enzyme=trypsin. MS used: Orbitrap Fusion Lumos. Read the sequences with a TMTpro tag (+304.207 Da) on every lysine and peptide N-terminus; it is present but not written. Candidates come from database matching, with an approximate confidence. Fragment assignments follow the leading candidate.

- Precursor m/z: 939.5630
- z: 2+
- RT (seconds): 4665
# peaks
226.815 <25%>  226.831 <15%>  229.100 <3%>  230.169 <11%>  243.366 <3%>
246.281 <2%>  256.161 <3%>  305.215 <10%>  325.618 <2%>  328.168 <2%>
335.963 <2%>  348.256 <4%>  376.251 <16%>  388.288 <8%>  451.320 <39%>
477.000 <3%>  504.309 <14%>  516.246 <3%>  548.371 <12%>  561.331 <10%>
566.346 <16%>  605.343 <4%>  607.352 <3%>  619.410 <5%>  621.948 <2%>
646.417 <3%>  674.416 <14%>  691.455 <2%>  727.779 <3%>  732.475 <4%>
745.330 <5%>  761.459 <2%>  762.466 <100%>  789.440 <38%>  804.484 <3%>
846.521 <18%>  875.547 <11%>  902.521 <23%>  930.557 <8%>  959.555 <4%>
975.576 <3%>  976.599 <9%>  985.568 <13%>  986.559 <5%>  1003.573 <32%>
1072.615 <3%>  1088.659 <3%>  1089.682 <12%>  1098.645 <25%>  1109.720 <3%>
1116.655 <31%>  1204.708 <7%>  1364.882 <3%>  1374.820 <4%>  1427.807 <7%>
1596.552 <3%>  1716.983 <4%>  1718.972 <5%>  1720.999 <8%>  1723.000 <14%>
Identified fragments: intact tag at 305.215; a1 at 348.256; b1 at 376.251; y1 at 451.320; b2 at 504.309; b3 at 561.331; y2 at 566.346; a4 at 646.417; b4 at 674.416; y4 at 762.466; b5 at 789.440; y5 at 875.547; b6 at 902.521; prec-H2O(2+) at 930.557; a7 at 975.576; y6 at 976.599; b7-H2O at 985.568; b7 at 1003.573; a8 at 1088.659; y7 at 1089.682; b8-H2O at 1098.645; b8 at 1116.655; y8 at 1204.708; y10 at 1374.820; b11 at 1427.807
Peptide matches:
- AQGLDLTIPVDK	0.99
Mods: only the fixed ones
Formula: C72[13C]14H146N16[15N]4O25
Calculated monoisotopic mass: 1877.1119 Da
Error: -0.2 ppm
Bonds covered: 10 of 11
Residues the ladder does not order: P9-V10